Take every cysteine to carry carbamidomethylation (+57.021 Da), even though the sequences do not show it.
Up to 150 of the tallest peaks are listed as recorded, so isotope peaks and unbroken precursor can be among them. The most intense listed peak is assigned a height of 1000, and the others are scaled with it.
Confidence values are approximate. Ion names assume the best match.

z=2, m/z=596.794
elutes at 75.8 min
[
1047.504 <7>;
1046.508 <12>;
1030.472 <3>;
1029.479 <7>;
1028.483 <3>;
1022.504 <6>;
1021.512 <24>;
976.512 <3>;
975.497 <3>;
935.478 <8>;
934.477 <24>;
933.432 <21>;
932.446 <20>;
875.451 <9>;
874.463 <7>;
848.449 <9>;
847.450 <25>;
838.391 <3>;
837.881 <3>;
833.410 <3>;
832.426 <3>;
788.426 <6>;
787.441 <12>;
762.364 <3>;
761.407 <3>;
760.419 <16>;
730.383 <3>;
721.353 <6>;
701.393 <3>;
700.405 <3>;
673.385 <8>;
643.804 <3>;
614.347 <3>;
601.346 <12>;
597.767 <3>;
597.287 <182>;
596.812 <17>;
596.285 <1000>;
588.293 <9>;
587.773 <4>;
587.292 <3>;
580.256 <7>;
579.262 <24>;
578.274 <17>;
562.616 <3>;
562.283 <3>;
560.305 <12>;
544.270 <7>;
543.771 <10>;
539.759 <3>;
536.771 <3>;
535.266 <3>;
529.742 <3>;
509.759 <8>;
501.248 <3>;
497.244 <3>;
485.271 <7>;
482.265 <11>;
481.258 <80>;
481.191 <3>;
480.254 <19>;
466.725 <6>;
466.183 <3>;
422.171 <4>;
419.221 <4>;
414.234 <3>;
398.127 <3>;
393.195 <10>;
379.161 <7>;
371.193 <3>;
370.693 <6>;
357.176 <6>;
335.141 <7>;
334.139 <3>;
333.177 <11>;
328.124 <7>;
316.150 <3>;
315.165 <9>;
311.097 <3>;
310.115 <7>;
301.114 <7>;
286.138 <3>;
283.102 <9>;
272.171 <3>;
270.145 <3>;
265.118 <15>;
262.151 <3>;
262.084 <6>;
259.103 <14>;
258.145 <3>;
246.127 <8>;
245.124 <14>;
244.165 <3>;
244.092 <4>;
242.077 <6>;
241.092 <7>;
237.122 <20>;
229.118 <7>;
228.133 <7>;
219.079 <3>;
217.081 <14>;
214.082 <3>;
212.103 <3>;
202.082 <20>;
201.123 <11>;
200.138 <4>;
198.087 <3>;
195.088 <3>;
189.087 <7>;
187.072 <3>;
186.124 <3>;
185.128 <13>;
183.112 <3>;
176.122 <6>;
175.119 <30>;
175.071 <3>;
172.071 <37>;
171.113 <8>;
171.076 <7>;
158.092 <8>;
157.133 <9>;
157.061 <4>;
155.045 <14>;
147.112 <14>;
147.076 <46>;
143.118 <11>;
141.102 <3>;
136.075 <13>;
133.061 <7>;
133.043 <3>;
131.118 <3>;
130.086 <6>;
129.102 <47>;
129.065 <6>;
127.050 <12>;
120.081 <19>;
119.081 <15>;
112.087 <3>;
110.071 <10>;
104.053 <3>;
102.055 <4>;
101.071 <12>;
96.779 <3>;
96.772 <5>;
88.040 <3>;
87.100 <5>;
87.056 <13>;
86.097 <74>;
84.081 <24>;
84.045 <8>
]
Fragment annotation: 86.097 -> Imm-L/I | 147.076 -> y2 | 172.071 -> b2 | 847.450 -> y9 | 84.081 -> Imm-K-NH3 | 934.477 -> y10 | 1021.512 -> y11 | 933.432 -> b10 | 760.419 -> y8 | 259.103 -> b3 | 155.045 -> b2-NH3 | 87.056 -> Imm-N | 560.305 -> y6 | 1046.508 -> b11 | 848.449 -> y9 iso1 | 673.385 -> y7 | 935.478 -> y10 iso1 | 1047.504 -> b11 iso1 | 328.124 -> b4-H2O | 1029.479 -> b11-NH3 | 241.092 -> b3-H2O | 129.065 -> y2-H2O | 242.077 -> b3-NH3 | 357.176 -> y4-H2O | 87.100 -> Imm-L/I iso1 | 414.234 -> internal-LKGD | 88.040 -> Imm-D | 286.138 -> internal-GDL
Sequences that fit:
* GNSSSSLKGDLAG	99%
Modifications: none
Explained intensity: 17%
Backbone bonds with an ion: 8 of 12
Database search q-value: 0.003
Precursor neutral mass: 1191.573 Da

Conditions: The sample: organism: Synechococcus; treatment: cyanophage infection. The enzyme used for digestion was trypsin. Data were collected with HCD fragmentation on Q Exactive.